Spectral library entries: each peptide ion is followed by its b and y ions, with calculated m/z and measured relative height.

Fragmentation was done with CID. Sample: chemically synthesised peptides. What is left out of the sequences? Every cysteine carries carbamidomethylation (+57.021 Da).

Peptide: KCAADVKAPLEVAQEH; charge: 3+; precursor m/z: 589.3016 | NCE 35
> 216.107 [1] b4²⁺
> 242.611 [1] y4²⁺
> 273.621 [1] b5²⁺
> 285.119 [13] y2
> 289.133 [4] b2
> 292.145 [1] y5²⁺
> 323.155 [2] b6²⁺
> 356.667 [2] y6²⁺
> 360.170 [2] b3
> 387.202 [6] b7²⁺
> 413.178 [48] y3
> 422.721 [17] b8²⁺
> 431.207 [9] b4
> 461.735 [61] y8²⁺
> 471.247 [8] b9²⁺
> 484.215 [61] y4
> 497.254 [48] y9²⁺
> 527.789 [22] b10²⁺
> 546.234 [76] b5
> 561.301 [44] y10²⁺
> 583.283 [9] y5
> 610.835 [100] y11²⁺
> 641.845 [18] b12²⁺
> 645.302 [23] b6
> 668.349 [4] y12²⁺
> 677.363 [9] b13²⁺
> 703.867 [13] y13²⁺
> 712.326 [24] y6
> 739.386 [30] y14²⁺
> 741.393 [12] b14²⁺
> 773.397 [28] b7
> 805.914 [23] b15²⁺
> 819.401 [71] y15²⁺
> 825.410 [12] y7
> 844.435 [24] b8
> 922.463 [57] y8
> 941.487 [1] b9
> 993.500 [23] y9
> 1121.595 [2] y10
> 1220.663 [1] y11

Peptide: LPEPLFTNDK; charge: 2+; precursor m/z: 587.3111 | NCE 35
> 211.144 [7] b2
> 262.140 [1] y2
> 312.653 [2] y5²⁺
> 340.187 [19] b3
> 369.195 [1] y6²⁺
> 376.183 [3] y3
> 417.721 [4] y7²⁺
> 437.239 [2] b4
> 477.230 [16] y4
> 482.243 [3] y8²⁺
> 530.769 [100] y9²⁺
> 550.324 [3] b5
> 624.299 [9] y5
> 697.392 [3] b6
> 737.383 [4] y6
> 798.440 [1] b7
> 834.436 [90] y7
> 912.483 [3] b8
> 963.478 [25] y8
> 1027.510 [6] b9
> 1060.531 [6] y9

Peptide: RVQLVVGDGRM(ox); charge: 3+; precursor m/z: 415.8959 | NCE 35
> 128.592 [5] b2²⁺
> 166.053 [25] y1
> 247.605 [5] y4²⁺
> 249.163 [5] b4²⁺
> 276.116 [25] y5²⁺
> 298.698 [73] b5²⁺
> 322.154 [5] y2
> 325.650 [100] y6²⁺
> 348.232 [64] b6²⁺
> 375.184 [14] y7²⁺
> 376.742 [80] b7²⁺
> 379.176 [31] y3
> 384.235 [46] b3
> 434.256 [19] b8²⁺
> 462.767 [5] b9²⁺
> 494.203 [54] y4
> 497.319 [61] b4
> 540.817 [47] b10²⁺
> 545.290 [5] y10²⁺
> 551.224 [93] y5
> 596.388 [95] b5
> 650.293 [59] y6
> 695.456 [14] b6